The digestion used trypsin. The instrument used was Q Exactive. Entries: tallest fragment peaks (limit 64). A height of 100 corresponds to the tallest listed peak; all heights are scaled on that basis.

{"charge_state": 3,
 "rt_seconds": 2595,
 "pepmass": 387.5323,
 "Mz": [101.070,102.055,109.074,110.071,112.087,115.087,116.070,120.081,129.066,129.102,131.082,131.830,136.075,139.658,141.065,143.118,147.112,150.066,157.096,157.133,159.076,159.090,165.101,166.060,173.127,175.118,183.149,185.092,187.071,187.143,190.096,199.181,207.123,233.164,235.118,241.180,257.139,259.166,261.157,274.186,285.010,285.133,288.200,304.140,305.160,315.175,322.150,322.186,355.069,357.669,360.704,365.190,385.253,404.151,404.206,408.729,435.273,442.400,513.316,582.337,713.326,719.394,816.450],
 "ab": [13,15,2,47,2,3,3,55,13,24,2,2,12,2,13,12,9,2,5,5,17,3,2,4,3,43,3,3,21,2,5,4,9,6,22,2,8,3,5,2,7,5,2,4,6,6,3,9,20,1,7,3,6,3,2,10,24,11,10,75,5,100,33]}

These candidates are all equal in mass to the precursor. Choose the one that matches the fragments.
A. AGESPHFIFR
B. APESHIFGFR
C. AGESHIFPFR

A, AGESPHFIFR. Matched b and y ions stand at 8 for A, 2 for B and 5 for C.

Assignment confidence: 99%
Peaks accounted for: 101.070 a2, 102.055 immonium E, 110.071 immonium H, 112.087 immonium R-NH3, 120.081 immonium F, 129.066 b2, 157.096 int. SP-CO, 159.076 int. GE-CO, 175.118 y1, 185.092 int. SP, 187.071 int. GE, 207.123 int. PH-CO, 233.164 int. FI-CO, 235.118 int. PH, 257.139 int. HF-CO, 261.157 int. FI, 285.133 int. HF, 304.140 int. SPH-H2O, 305.160 y2-NH3, 322.150 int. SPH, 322.186 y2, 408.729 y6^2+, 435.273 y3, 582.337 y4, 719.394 y5, 816.450 y6